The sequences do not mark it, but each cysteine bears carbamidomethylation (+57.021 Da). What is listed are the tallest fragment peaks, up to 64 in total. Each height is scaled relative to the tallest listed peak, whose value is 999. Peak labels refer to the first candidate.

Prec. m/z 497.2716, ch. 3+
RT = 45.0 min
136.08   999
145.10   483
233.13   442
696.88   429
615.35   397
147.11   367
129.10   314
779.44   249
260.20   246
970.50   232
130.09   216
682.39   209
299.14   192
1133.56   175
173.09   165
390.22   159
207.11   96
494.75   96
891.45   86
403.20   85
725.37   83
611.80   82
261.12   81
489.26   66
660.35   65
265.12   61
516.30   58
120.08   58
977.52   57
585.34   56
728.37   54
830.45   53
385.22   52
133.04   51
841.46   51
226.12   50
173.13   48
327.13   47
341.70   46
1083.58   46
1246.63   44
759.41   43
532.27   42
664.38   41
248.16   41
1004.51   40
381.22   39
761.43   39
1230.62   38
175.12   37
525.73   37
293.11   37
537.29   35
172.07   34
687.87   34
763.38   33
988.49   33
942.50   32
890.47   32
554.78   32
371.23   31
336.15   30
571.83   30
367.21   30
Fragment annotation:
ion	m/z
y1 +K	147.11
y2 +I	260.20
y10^2	571.83
y11^2 +S	615.35
y12^2 +Y	696.88
b2 +PY	261.12
b9	988.49
b9^2	494.75
b11 +LE	1230.62
y1-18	129.10
y1-17	130.09
y3-18	371.23
y12-18^2	687.87
a2	233.13
immonium Y	136.08
Best match: PYSAVRGEQLEIK
Match probability: 50%
Runners-up: PYSAVRGEQIEIK (confidence 50%)
Mass alone cannot separate the I and L versions.
Measured neutral mass: 1488.793 Da

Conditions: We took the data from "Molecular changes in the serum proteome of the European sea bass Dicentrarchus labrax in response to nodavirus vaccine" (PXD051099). organism=Dicentrarchus labrax. Digestion enzyme: trypsin. Acquired on Orbitrap Exploris 480.